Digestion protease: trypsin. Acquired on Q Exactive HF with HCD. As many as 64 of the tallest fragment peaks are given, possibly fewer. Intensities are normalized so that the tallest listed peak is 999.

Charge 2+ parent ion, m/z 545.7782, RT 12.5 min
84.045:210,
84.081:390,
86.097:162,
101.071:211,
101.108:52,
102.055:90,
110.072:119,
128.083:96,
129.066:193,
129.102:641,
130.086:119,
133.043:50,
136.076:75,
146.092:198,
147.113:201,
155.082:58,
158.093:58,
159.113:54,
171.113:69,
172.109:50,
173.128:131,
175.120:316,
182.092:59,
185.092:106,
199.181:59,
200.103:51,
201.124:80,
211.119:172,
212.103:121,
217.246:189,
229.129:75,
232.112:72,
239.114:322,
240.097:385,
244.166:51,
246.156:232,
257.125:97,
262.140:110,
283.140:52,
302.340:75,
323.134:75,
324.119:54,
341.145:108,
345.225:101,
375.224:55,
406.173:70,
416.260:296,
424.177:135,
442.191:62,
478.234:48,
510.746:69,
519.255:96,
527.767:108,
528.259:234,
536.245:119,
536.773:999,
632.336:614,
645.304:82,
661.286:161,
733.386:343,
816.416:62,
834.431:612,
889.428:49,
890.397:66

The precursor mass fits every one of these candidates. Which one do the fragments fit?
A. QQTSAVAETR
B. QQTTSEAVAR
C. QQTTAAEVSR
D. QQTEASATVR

Candidate B. Matched b and y ions: 4 for A, 8 for B, 5 for C and 4 for D.

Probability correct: 0.99
Fragment assignments: immonium E-H2O 84.05, a1 101.07, immonium E 102.06, y1-NH3 158.09, int(AV) 171.11, y1 175.12, a2 229.13, b2-H2O 239.11, b2-NH3 240.10, y2 246.16, b2 257.13, b3-NH3 341.15, y3 345.23, y4 416.26, b4-NH3 442.19, precursor-H2O++ 536.77, y6 632.34, y7 733.39, y8-H2O 816.42, y8 834.43